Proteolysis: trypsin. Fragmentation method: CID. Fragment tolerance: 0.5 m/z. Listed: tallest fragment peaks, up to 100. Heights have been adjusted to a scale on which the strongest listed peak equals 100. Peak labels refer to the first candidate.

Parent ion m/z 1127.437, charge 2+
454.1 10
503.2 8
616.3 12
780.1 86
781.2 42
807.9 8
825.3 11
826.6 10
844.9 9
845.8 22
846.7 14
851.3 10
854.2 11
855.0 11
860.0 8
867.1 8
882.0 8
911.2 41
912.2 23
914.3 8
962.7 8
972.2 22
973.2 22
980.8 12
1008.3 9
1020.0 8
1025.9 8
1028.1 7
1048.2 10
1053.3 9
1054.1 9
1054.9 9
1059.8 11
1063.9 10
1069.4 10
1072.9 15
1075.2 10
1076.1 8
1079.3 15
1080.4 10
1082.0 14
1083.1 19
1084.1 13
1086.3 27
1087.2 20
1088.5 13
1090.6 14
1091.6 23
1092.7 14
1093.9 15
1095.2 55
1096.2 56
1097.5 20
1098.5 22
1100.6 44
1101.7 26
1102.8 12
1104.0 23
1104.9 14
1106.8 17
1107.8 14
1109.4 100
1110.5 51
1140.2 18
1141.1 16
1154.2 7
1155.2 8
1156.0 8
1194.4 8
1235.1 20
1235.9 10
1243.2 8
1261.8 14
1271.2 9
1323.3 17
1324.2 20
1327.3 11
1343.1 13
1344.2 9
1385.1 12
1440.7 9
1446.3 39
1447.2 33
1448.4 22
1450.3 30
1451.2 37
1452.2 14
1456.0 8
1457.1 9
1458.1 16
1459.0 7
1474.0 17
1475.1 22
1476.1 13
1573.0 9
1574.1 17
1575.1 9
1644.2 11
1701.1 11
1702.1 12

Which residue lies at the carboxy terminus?
Lysine [K].

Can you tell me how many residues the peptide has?
The peptide is 24 residues long.

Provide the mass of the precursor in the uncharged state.
2252.859 Da, found by subtracting 1.00728 from the m/z and multiplying the difference by 2.

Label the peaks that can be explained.
780.1 -> y8; 911.2 -> y9 +M; 1154.2 -> b13-NH3; 454.1 -> y4 or a5; 851.3 -> b10-H2O or y18(2+); 781.2 -> y8 isotope; 912.2 -> y9 isotope

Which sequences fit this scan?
{"M[Oxidation]YGGGAGAGMNMGGDMPGGDYSGK": "95%"}

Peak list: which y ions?
y8 and y9.

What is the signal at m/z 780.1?
The peak at m/z 780.1 comes from y8, that is, the last 8 residues (PGGDYSGK), charge 1+.